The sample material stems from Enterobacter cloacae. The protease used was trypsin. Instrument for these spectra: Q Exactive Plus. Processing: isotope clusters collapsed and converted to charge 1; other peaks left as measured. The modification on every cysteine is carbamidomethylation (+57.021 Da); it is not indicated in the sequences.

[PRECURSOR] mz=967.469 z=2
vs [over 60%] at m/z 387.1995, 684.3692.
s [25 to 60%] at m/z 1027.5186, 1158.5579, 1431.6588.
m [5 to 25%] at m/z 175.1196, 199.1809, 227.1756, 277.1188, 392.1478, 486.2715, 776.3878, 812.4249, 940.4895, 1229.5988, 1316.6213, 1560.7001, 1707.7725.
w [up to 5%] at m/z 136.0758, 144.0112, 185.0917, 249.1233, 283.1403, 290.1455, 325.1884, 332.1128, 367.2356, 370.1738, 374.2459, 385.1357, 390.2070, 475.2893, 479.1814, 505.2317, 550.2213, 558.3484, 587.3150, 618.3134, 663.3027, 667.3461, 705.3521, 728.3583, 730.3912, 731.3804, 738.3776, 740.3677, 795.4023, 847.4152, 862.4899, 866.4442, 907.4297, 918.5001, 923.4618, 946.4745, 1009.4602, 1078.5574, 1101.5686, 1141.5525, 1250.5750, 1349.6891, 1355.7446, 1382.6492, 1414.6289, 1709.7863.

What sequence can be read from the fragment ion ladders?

The precursor at m/z 967.469 with charge 2+ has a neutral mass of 1932.923 Da.

The y series goes from the C-terminus, and its starting value is water plus a proton (19.018):
y1 175.1196: +156.1018 = R
y2 290.1455: +115.0259 = D
y3 387.1995: +97.0540 = P
y4 486.2715: +99.0720 = V
y5 587.3150: +101.0435 = T
y6 684.3692: +97.0542 = P
y7 812.4249: +128.0557 = Q
y8 940.4895: +128.0646 = Q
y9 1027.5186: +87.0291 = S
y10 1158.5579: +131.0393 = M
y11 1229.5988: +71.0409 = A
y12 1316.6213: +87.0225 = S
y13 1431.6588: +115.0375 = D
y14 1560.7001: +129.0413 = E
y15 1707.7725: +147.0724 = F
Remaining mass between the last y ion and MH+: 226.16 = possibly L/I + L/I

b ions in order from the N-terminus, measured from a proton (1.007):
b2 227.1756: +226.1683 = possibly L/I + L/I
b3 374.2459: +147.0703 = F
b5 618.3134: +244.0675 = a gap (could be D + E, in either order)
b6 705.3521: +87.0387 = S
b7 776.3878: +71.0357 = A
b8 907.4297: +131.0419 = M
b? 1250.5750: +343.1453 = a gap (residues unknown)

What the steps support is (226.1683 Da)FEDSAMSQQPTVPDR; they leave the rest open.

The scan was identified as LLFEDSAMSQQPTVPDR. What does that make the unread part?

226.1683 Da is LL, whose residues add up to 226.168.
Peptide mass: 1932.925 Da (calculated).

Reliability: 99%
Marked peaks:
175.1196 y1
290.1455 y2
387.1995 y3
486.2715 y4
587.3150 y5
684.3692 y6
812.4249 y7
940.4895 y8
1027.5186 y9
1158.5579 y10
1229.5988 y11
1316.6213 y12
1431.6588 y13
1560.7001 y14
1707.7725 y15
227.1756 b2
374.2459 b3
618.3134 b5
705.3521 b6
776.3878 b7
907.4297 b8
1250.5750 b11
370.1738 y3-NH3
667.3461 y6-NH3
795.4023 y7-NH3
923.4618 y8-NH3
1414.6289 y13-NH3
199.1809 a2
249.1233 int(FE-CO)
277.1188 int(FE)
332.1128 int(EDS)
390.2070 int(LFE)
392.1478 int(FED)
479.1814 int(FEDS)
505.2317 int(LFED)